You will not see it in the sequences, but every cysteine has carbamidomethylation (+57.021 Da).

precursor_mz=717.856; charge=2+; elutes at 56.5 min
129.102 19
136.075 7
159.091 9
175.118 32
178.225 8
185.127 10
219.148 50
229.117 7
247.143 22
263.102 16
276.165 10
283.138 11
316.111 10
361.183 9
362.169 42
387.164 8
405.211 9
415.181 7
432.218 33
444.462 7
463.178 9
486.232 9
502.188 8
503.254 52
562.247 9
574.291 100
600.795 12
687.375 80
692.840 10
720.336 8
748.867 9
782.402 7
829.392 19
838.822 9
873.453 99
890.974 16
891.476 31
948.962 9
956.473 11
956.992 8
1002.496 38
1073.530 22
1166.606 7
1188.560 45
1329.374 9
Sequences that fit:
1. VFDAEWLAAAADR (confidence 99%)
Elemental formula: C65H95N17O20
Theoretical neutral mass: 1433.6939 Da
Share of listed intensity explained: 74%
Backbone bonds with an ion: 10 of 12
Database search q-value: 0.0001
Fragment ions: 175.118 y1, 361.183 y3, 432.218 y4, 503.254 y5, 574.291 y6, 687.375 y7, 873.453 y8, 1002.496 y9, 1073.530 y10, 1188.560 y11, 247.143 b2, 362.169 b3, 562.247 b5, 486.232 y5-NH3, 219.148 a2, 185.127 int. LA, 263.102 int. FD, 316.111 int. DAE, 387.164 int. AEW, 463.178 int. FDAE, 502.188 int. DAEW, 159.091 imm(W)

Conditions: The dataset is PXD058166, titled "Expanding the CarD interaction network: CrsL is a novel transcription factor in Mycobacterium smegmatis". Sampled organism(s): Mycolicibacterium smegmatis. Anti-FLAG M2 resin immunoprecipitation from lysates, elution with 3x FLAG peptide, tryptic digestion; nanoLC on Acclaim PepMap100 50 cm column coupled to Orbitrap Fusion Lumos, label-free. Experimental condition: material: cells; genotype: ApeB-FLAG; treatment: anhydrotetracycline induction; dose: 10 ng/mL anhydrotetracycline; time: stationary phase (24 h); medium: Middlebrook 7H9 with 0.2% glycerol and 0.05% Tween 80; extract: anti-FLAG immunoprecipitation eluate. Digestion of the proteins employed trypsin. The peptide ions were fragmented by HCD; the mass spectrometer was Orbitrap Fusion Lumos.